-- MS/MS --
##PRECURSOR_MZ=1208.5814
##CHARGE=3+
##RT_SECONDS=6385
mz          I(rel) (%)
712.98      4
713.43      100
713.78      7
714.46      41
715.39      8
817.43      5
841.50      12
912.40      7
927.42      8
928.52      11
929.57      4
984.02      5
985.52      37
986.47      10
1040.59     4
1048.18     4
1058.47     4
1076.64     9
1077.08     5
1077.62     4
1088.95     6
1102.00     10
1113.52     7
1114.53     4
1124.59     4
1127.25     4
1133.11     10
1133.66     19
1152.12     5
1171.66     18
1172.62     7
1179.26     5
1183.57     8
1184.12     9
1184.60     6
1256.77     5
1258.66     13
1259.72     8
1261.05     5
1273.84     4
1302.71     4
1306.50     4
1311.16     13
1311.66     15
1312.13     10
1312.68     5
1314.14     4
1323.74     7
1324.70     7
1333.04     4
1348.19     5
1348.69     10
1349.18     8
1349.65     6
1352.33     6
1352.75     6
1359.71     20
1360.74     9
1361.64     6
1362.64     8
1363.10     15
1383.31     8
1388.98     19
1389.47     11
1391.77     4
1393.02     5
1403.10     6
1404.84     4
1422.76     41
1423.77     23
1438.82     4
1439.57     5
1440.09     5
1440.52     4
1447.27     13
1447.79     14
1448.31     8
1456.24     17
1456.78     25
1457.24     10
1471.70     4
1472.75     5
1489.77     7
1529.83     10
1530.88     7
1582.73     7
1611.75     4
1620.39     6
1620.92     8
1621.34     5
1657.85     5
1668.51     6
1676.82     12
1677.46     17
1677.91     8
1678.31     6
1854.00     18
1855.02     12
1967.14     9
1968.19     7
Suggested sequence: [TMTpro]-STC[Carbamidomethyl]SGDSGGPLVC[Carbamidomethyl]DGVLQGITSWGSQPC[Carbamidomethyl]ALPR (prob. 99%)
Theoretical neutral mass: 3622.7139 Da; Mass error: +2.3 ppm; Share of listed intensity explained: 52%
Matched peaks:
713.43 → y6
841.50 → y7
912.40 → b6
928.52 → y8
929.57 → y8 isotope
984.02 → b17(2+)
985.52 → y9
986.47 → y9 isotope
1048.18 → b18(2+)
1076.64 → b19(2+)
1102.00 → y20(2+)
1113.52 → b9
1114.53 → b9 isotope
1133.11 → b20(2+)
1171.66 → y10
1172.62 → y10 isotope
1183.57 → b21(2+)
1258.66 → y11
1259.72 → y11 isotope
1311.16 → b23-H2O(2+)
1323.74 → b11
1324.70 → b11 isotope
1348.69 → b24(2+)
1359.71 → y12
1360.74 → y12 isotope
1422.76 → b12
1423.77 → b12 isotope
1447.27 → b26-H2O(2+)
1456.24 → b26(2+)
1472.75 → y13
1529.83 → y14
1530.88 → y14 isotope
1582.73 → b13
1620.39 → b29(2+)
1657.85 → y15
1676.82 → b30(2+)
1854.00 → b16
1855.02 → b16 isotope

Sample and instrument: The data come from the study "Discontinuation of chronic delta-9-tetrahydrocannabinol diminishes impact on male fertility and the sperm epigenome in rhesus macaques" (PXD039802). Organism(s): Macaca mulatta. Experimental condition: run type: fraction series; material: seminal fluid; mixed conditions: pre-THC, moderate THC, heavy THC and post-discontinuation samples plus pooled reference. Digestion protease: trypsin. Instrument of acquisition: Orbitrap Fusion. Expect fragment mass errors of up to 0.5 m/z.